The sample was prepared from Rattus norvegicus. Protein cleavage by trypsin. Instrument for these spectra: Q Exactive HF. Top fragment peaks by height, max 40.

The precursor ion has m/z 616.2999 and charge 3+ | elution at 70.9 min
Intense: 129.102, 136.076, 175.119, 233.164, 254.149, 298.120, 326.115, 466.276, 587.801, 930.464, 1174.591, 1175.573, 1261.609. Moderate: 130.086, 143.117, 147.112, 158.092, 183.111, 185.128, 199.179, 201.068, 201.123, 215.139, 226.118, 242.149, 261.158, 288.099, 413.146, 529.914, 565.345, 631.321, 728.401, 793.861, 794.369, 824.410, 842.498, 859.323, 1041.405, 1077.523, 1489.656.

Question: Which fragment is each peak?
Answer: 136.08 (imm. Y); 158.09 (y1-NH3); 175.12 (y1); 233.16 (a2); 261.16 (b2); 298.12 (internal PC(+125.05)-CO); 326.12 (internal PC(+125.05)); 413.15 (internal PC(+125.05)S); 466.28 (y3); 565.35 (y4); 587.80 (y9²⁺); 631.32 (y10²⁺); 728.40 (y5); 793.86 (y12²⁺); 794.37 (y12²⁺ isotope); 930.46 (y7); 1077.52 (y8); 1174.59 (y9); 1261.61 (y10); 1489.66 (y11)

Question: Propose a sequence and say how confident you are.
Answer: FIPC(+125.05)SPFSDYVYKR
Conf.: almost certain, 99%
Alternative assignments: none

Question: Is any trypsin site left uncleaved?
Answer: 1, on the C-terminal side of K13.

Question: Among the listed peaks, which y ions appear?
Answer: y1, y3, y4, y5, y7, y8, y9, y10, y11 and y12.

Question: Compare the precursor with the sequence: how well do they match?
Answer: By calculation the m/z is 616.2993, which means an error of +1.0 ppm.

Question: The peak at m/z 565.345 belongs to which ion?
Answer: At m/z 565.345 the ion is y4, which denotes the last 4 residues (VYKR), charge 1+.